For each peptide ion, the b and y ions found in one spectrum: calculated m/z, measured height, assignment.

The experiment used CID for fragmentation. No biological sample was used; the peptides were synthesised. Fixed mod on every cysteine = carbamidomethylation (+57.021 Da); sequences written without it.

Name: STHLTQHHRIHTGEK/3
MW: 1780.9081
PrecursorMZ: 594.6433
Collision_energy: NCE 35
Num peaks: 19
270.6425 3 b5++
326.1459 13 b3
333.1768 3 y3
403.2012 5 b7++
434.2245 10 y4
439.2299 31 b4
489.2674 38 y8++
540.2776 15 b5
549.7812 32 b9++
557.7969 29 y9++
621.8262 27 y10++
672.3500 100 y11++
674.8527 28 b11++
725.3765 10 b12++
728.8920 41 y12++
797.4215 79 y13++
805.3951 28 b7
818.4086 56 b14++
942.4540 3 b8

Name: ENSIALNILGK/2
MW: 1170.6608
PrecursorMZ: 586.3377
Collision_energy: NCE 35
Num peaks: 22
204.1343 24 y2
244.0928 3 b2
317.2183 13 y3
329.2183 1 y6++
331.1248 4 b3
421.2789 1 y8++
430.3024 12 y4
444.2089 6 b4
464.7949 3 y9++
515.2460 5 b5
521.8164 1 y10++
544.3453 53 y5
628.3301 3 b6
657.4294 53 y6
728.4665 100 y7
742.3730 2 b7
841.5505 13 y8
855.4570 3 b8
928.5826 13 y9
968.5411 11 b9
1025.5626 1 b10
1042.6255 1 y10

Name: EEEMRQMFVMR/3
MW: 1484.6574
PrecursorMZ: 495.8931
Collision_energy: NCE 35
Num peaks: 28
175.1190 2 y1
203.1176 3 y3++
259.0925 2 b2
276.6518 13 y4++
306.1594 21 y2
338.1420 1 b5++
342.1720 8 y5++
388.1351 1 b3
402.1713 2 b6++
405.2278 71 y3
406.2013 17 y6++
467.6915 8 b7++
484.2519 86 y7++
519.1755 5 b4
541.2257 6 b8++
549.7721 22 y8++
552.2963 100 y4
590.7599 1 b9++
614.2934 24 y9++
656.2802 1 b10++
675.2767 1 b5
678.8147 1 y10++
683.3367 18 y5
803.3352 1 b6
811.3953 3 y6
934.3757 1 b7
1081.4441 1 b8
1180.5126 1 b9

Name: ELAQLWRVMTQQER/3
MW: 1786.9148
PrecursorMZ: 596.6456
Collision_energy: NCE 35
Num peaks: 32
175.1190 1 y1
243.1339 4 b2
280.6430 1 y4++
304.1616 7 y2
314.1711 2 b3
331.1668 4 y5++
396.6871 7 y6++
432.2201 13 y3
442.2296 3 b4
446.2213 2 y7++
449.2507 3 b7++
498.7849 10 b8++
524.2719 66 y8++
555.3137 25 b5
560.2787 18 y4
564.3051 10 b9++
614.8290 3 b10++
617.3115 100 y9++
661.3264 64 y5
673.8535 42 y10++
737.8828 16 y11++
741.3930 2 b6
742.8876 3 b12++
773.4014 45 y12++
792.3669 15 y6
807.4089 1 b13++
891.4353 7 y7
897.4941 1 b7
996.5625 2 b8
1047.5364 1 y8
1127.6030 1 b9
1356.7092 1 b11

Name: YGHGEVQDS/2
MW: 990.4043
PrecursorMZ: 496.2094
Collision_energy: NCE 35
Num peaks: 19
221.0768 18 y2
221.0921 18 b2
322.1454 1 b6++
349.1354 6 y3
358.1510 2 b3
386.1670 8 y7++
386.1747 8 b7++
414.6778 1 y8++
415.1725 1 b4
443.6881 100 b8++
448.2038 4 y4
544.2150 8 b5
577.2464 1 y5
634.2679 1 y6
643.2834 17 b6
771.3268 43 y7
771.3420 43 b7
828.3483 1 y8
886.3690 4 b8

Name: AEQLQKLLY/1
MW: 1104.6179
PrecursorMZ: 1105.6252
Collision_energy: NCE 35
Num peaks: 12
329.1456 2 b3
408.2493 1 y3
442.2296 7 b4
536.3442 6 y4
570.2882 13 b5
664.4028 3 y5
698.3832 8 b6
777.4869 2 y6
811.4672 58 b7
905.5455 3 y7
924.5513 100 b8
1034.5880 1 y8

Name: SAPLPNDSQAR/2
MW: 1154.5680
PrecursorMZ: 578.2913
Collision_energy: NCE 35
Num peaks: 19
175.1190 1 y1
246.1561 1 y2
256.1292 2 b3
369.2133 5 b4
374.2146 1 y3
394.1883 5 y7++
450.7303 1 y8++
461.2467 3 y4
466.2660 1 b5
499.2567 100 y9++
534.7753 1 y10++
690.3165 1 y6
695.3359 1 b7
782.3679 1 b8
787.3693 28 y7
900.4534 1 y8
910.4265 1 b9
981.4636 1 b10
997.5061 2 y9

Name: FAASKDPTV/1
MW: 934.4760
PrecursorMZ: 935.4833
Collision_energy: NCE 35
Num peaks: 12
290.1499 1 b3
316.1867 2 y3
377.1819 8 b4
431.2137 2 y4
505.2769 15 b5
559.3086 7 y5
620.3038 100 b6
646.3406 11 y6
717.3566 14 b7
717.3777 14 y7
788.4149 1 y8
818.4043 14 b8

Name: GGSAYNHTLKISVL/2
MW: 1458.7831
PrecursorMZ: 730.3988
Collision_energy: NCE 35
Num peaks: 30
231.1703 2 y2
273.1194 1 b4
318.2024 2 y3
344.1459 1 b7++
387.2602 1 y7++
431.2864 3 y4
436.1827 2 b5
512.8111 1 y9++
515.2593 7 b10++
550.2256 3 b6
559.3813 12 y5
571.8013 40 b11++
594.3428 5 y10++
615.3173 36 b12++
629.8613 4 y11++
664.8515 100 b13++
672.4655 4 y6
673.3774 9 y12++
687.2845 8 b7
701.8881 4 y13++
773.5131 6 y7
788.3322 6 b8
901.4163 40 b9
910.5720 5 y8
1024.6150 6 y9
1029.5112 15 b10
1142.5953 12 b11
1187.6783 2 y10
1229.6273 2 b12
1328.6957 1 b13

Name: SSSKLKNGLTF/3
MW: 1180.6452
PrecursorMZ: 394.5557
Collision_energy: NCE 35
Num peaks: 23
166.0863 40 y1
175.0713 13 b2
252.1448 1 b5++
262.1034 1 b3
267.1339 14 y2
316.1923 1 b6++
340.1923 1 y6++
373.2138 11 b7++
380.2180 3 y3
401.7245 1 b8++
437.2395 1 y4
458.2665 9 b9++
460.7818 1 y8++
503.2824 2 b5
504.2979 100 y9++
508.7904 77 b10++
547.8138 35 y10++
551.2824 1 y5
631.3774 1 b6
679.3774 1 y6
745.4203 1 b7
792.4614 1 y7
802.4418 1 b8

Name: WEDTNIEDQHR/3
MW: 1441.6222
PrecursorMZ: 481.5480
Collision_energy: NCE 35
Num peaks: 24
156.5926 1 y2++
175.1190 2 y1
220.6219 3 y3++
278.1353 3 y4++
312.1779 3 y2
316.1292 11 b2
342.6566 7 y5++
399.1987 2 y6++
431.1561 1 b3
440.2365 3 y3
456.2201 3 y7++
506.7440 8 y8++
555.2634 14 y4
564.2574 100 y9++
628.7787 65 y10++
634.7626 1 b10++
646.2467 4 b5
684.3060 10 y5
759.3308 2 b6
797.3900 1 y6
888.3734 1 b7
911.4330 1 y7
1003.4003 1 b8
1131.4589 1 b9

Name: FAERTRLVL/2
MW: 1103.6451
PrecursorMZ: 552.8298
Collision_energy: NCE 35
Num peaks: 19
219.1128 18 b2
231.1703 8 y2
344.2544 2 y3
348.1554 4 b3
379.2558 68 y6++
381.2063 37 b6++
437.7483 35 b7++
479.2956 17 y8++
487.2825 100 b8++
500.3555 8 y4
504.2565 11 b4
601.4032 23 y5
605.3042 3 b5
757.5043 2 y6
761.4053 4 b6
874.4894 2 b7
886.5469 5 y7
957.5840 5 y8
973.5578 2 b8

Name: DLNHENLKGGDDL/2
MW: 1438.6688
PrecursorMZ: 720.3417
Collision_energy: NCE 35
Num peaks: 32
229.1183 2 b2
247.1288 3 y2
343.1612 1 b3
359.1925 1 y7++
362.1558 1 y3
362.1565 1 b6++
416.2140 1 y8++
419.1772 1 y4
476.1987 12 y5
480.2201 10 b4
482.7460 2 b8++
511.2567 4 b9++
539.7675 9 b10++
549.2647 30 y10++
597.2809 40 b11++
604.2937 26 y6
606.2862 27 y11++
609.2627 20 b5
654.7944 100 b12++
662.8282 34 y12++
723.3057 4 b6
831.4207 23 y8
836.3897 44 b7
960.4633 24 y9
964.4847 30 b8
1021.5061 3 b9
1078.5276 3 b10
1097.5222 16 y10
1193.5546 2 b11
1211.5651 4 y11
1308.5815 1 b12
1324.6492 1 y12

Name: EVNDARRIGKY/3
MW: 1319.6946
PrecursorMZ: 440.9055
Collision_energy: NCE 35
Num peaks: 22
182.0812 11 y1
184.1024 1 y3++
229.1183 1 b2
240.6445 1 y4++
310.1761 1 y2
318.6950 1 y5++
343.1612 1 b3
343.1668 1 b6++
367.1976 1 y3
421.2174 2 b7++
432.2641 71 y7++
458.1881 4 b4
477.7594 1 b8++
480.2816 2 y4
489.7776 3 y8++
506.2701 6 b9++
529.2253 1 b5
546.7991 44 y9++
570.3176 100 b10++
596.3333 4 y10++
636.3828 1 y5
685.3264 1 b6